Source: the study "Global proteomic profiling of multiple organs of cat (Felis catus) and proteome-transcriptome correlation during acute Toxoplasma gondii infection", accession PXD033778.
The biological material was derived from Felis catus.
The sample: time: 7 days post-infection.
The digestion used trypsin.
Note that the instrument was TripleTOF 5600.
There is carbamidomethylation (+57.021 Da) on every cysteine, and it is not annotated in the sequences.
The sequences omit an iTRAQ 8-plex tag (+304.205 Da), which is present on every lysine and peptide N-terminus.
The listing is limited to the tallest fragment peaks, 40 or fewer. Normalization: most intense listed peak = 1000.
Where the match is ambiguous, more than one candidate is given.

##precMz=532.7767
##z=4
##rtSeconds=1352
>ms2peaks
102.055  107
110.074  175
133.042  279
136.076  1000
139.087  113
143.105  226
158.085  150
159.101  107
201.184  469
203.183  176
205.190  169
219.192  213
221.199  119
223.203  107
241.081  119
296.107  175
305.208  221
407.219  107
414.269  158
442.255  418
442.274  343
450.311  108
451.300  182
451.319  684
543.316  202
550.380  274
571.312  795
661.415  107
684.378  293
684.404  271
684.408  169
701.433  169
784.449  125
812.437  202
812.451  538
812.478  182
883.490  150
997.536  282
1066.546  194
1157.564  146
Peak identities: 451.319 [y1+], 550.380 [y2+], 442.274 [b1+], 571.312 [b2+], 684.404 [b3+], 812.451 [b4+], 883.490 [b5+], 442.255 [b5++], 997.536 [b6+], 1157.564 [b7+], 661.415 [y3-H2O+], 414.269 [a1+], 543.316 [a2+], 102.055 [Imm-E], 110.074 [Imm-H], 133.042 [Imm-C(cam)], 136.076 [Imm-Y]
Top hit: HELQANCYEEVK
Confidence: very strong
Alternative assignments: none found
Chemical formula: C78[13C]14H146N24[15N]2O29S | Calculated mass: 2127.0880 Da | Error: -4.8 ppm | Share of listed intensity explained: 59% | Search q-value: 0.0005 | Protein match: ADF-H domain-containing protein (MANF, A0ABI7ZQ15) | Position in protein: 177-188 | Taxon: Felis catus | Precursor neutral mass: 2127.078 Da